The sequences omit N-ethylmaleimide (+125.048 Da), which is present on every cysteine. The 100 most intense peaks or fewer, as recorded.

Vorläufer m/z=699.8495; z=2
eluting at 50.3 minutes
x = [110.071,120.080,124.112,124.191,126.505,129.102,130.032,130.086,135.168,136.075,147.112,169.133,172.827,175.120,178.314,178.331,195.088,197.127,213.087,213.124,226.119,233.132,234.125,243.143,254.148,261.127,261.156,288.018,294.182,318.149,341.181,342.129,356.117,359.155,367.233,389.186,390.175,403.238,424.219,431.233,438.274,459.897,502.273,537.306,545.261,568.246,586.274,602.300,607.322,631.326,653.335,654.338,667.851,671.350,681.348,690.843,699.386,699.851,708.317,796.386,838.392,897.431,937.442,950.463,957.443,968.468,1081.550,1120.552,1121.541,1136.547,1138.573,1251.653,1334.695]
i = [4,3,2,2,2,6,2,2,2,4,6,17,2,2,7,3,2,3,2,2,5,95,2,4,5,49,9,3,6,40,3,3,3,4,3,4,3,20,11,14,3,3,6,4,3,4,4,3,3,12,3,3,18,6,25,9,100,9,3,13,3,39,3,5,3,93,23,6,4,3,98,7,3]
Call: M(+15.99)IGIATDGSLYNK (very strong, 99%)
Modifications: oxidation on M1
Chemical formula: C60H99N15O21S
Theoretical neutral mass: 1397.6861 Da
Precursor error: -1.2 ppm
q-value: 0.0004
Protein: Phosphotransferase (FGENESH: predicted gene_2.69, A0A0K3C5R0)
Species: Rhodotorula toruloides
Observed mass: 1397.684 Da
Order not fixed by the main ion series: G8-S9
Identified fragments: 147.11 [y1], 261.16 [y2], 424.22 [y3], 537.31 [y4], 681.35 [y6], 341.18 [y6++], 796.39 [y7], 897.43 [y8], 968.47 [y9], 1081.55 [y10], 1138.57 [y11], 1251.65 [y12], 261.13 [b2], 318.15 [b3], 431.23 [b4], 502.27 [b5], 129.10 [y1-H2O], 130.09 [y1-NH3], 243.14 [y2-H2O], 390.18 [y7-NH3++], 950.46 [y9-H2O], 1121.54 [y11-NH3], 197.13 [b2-CH4SO], 254.15 [b3-CH4SO], 367.23 [b4-CH4SO], 438.27 [b5-CH4SO], 1120.55 [b11-H2O], 233.13 [a2], 403.24 [a4], 667.85 [prec-CH4SO++], 690.84 [prec-H2O++], 699.85 [prec++], 136.08 [immonium Y]

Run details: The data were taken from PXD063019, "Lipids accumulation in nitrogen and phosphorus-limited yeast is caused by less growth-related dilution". Species listed for the study: Yarrowia lipolytica and Rhodotorula toruloides. enzyme=trypsin. These are HCD spectra.